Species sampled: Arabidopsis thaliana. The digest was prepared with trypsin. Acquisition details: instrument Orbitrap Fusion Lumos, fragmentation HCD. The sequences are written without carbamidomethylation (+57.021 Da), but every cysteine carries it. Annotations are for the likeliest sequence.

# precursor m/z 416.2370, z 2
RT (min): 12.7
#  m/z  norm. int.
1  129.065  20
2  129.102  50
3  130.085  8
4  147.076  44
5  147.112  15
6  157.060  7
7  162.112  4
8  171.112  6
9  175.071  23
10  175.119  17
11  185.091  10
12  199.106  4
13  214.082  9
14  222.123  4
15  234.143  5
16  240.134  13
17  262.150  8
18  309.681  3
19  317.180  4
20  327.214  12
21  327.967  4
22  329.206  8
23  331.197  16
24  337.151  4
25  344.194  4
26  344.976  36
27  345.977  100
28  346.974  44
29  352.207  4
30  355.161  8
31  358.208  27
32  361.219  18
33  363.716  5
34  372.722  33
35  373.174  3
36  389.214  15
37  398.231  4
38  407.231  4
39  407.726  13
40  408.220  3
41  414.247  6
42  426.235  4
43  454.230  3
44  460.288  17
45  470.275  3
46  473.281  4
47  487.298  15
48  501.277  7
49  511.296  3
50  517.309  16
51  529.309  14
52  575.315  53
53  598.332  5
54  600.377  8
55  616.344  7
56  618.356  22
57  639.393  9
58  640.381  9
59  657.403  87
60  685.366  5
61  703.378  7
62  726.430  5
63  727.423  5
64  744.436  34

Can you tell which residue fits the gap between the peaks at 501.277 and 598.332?
The residue matching the gap of 97.055 is proline (P), residue mass 97.053.

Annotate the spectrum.
* 657.403 = y(6)
* 129.102 = y(1)-H2O
* 147.076 = a(2)
* 744.436 = y(7)
* 372.722 = y(7) 2+
* 175.071 = b(2)
* 331.197 = y(3)
* 147.112 = y(1)
* 487.298 = y(4)
* 407.726 = precursor-NH3 2+
* 327.214 = int GLR
* 214.082 = b(3)-H2O
* 639.393 = y(6)-H2O
* 640.381 = y(6)-NH3
* 600.377 = y(5)
* 329.206 = y(6) 2+
* 130.085 = y(1)-NH3
* 157.060 = b(2)-H2O
* 501.277 = b(5)
* 414.247 = int SGLR
* 234.143 = y(2)
* 685.366 = b(7)
* 726.430 = y(7)-H2O
* 598.332 = b(6)
* 363.716 = y(7)-H2O 2+
* 407.231 = precursor-H2O 2+
* 473.281 = a(5)
* 470.275 = y(4)-NH3

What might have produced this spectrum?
{"SSGLRPSK": "99%"}

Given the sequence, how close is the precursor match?
The deviation from the calculated m/z of 416.2378 is -1.9 ppm.